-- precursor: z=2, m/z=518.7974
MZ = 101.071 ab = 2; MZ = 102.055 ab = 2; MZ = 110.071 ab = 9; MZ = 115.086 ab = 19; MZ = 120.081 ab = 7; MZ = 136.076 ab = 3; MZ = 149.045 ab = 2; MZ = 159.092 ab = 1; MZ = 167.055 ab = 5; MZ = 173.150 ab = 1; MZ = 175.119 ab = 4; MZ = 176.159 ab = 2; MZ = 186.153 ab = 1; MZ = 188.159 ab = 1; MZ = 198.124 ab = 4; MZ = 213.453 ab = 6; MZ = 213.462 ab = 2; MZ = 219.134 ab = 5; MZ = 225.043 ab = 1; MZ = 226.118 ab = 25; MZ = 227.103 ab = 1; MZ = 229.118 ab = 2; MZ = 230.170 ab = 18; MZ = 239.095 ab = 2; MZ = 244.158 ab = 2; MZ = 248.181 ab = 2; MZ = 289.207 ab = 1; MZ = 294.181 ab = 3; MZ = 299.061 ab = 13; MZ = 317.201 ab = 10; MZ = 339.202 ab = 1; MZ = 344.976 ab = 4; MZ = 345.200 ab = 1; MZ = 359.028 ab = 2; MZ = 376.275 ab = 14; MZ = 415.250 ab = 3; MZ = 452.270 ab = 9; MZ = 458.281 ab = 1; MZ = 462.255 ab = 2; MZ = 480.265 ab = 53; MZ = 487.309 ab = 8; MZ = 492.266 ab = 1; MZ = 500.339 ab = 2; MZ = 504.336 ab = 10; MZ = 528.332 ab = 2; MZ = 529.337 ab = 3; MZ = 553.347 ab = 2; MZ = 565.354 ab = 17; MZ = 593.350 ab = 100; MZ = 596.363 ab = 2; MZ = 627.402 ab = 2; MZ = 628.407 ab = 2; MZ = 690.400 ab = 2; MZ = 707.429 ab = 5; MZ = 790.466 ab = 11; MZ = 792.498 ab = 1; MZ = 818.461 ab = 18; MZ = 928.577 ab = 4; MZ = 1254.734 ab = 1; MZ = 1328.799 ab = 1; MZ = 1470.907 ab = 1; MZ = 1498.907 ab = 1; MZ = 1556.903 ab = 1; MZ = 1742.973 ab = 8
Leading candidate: (tmt)-SYLPQIS - 75%
Ion assignments: b3 = 593.350 | b2 = 480.265 | internal PQ = 226.118 | b5 = 818.461 | intact tag = 230.170 | a3 = 565.354 | a5 = 790.466 | b1 = 317.201 | a2 = 452.270 | y2 = 219.134 | internal PQ-CO = 198.124 | Y immonium = 136.076 | b2-H2O = 462.255 | b4 = 690.400 | Q immonium = 101.071 | internal LPQ = 339.202 | a1 = 289.207

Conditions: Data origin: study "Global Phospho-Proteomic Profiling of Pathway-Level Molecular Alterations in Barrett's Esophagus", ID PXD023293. Origin (species): Homo sapiens. enzyme=trypsin. The peptides were measured on Q Exactive HF-X. Charge deconvolution was applied to those fragments whose charge was readable.